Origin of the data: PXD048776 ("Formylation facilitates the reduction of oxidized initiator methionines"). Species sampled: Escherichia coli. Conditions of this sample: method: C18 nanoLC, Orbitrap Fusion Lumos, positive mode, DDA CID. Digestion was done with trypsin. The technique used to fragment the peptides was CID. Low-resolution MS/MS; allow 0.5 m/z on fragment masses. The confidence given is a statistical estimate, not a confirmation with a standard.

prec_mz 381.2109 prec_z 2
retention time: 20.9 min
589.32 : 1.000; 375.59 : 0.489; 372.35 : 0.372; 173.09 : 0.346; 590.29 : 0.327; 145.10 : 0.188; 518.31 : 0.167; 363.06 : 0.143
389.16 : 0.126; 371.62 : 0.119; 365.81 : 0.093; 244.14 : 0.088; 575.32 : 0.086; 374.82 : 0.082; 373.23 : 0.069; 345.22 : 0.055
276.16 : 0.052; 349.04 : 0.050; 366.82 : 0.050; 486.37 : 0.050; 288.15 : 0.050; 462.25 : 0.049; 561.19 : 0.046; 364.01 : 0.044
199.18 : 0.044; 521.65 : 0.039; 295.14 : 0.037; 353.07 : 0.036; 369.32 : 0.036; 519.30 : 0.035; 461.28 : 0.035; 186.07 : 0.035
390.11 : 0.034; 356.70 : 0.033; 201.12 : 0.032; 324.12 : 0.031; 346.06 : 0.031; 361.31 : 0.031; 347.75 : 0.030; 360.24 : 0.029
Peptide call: TAAELTR (confidence 98%)
Elemental formula: C31H56N10O12
Protein match: dITP/XTP pyrophosphatase (rdgB, Q8XCU5)
Species: Escherichia coli
Neutral mass: 760.407 Da
Peak identities:
589.32 : 1.000 y5; 375.59 : 0.489 none; 372.35 : 0.372 parent-H2O 2+; 173.09 : 0.346 b2; 590.29 : 0.327 y5 isotope; 145.10 : 0.188 a2; 518.31 : 0.167 y4; 363.06 : 0.143 none
389.16 : 0.126 y3; 371.62 : 0.119 none; 365.81 : 0.093 none; 244.14 : 0.088 b3; 575.32 : 0.086 none; 374.82 : 0.082 none; 373.23 : 0.069 none; 345.22 : 0.055 a4
276.16 : 0.052 y2; 349.04 : 0.050 none; 366.82 : 0.050 none; 486.37 : 0.050 b5; 288.15 : 0.050 none; 462.25 : 0.049 none; 561.19 : 0.046 none; 364.01 : 0.044 none
199.18 : 0.044 none; 521.65 : 0.039 none; 295.14 : 0.037 y5 2+; 353.07 : 0.036 none; 369.32 : 0.036 none; 519.30 : 0.035 y4 isotope; 461.28 : 0.035 none; 186.07 : 0.035 none
390.11 : 0.034 y3 isotope; 356.70 : 0.033 none; 201.12 : 0.032 none; 324.12 : 0.031 none; 346.06 : 0.031 none; 361.31 : 0.031 none; 347.75 : 0.030 none; 360.24 : 0.029 none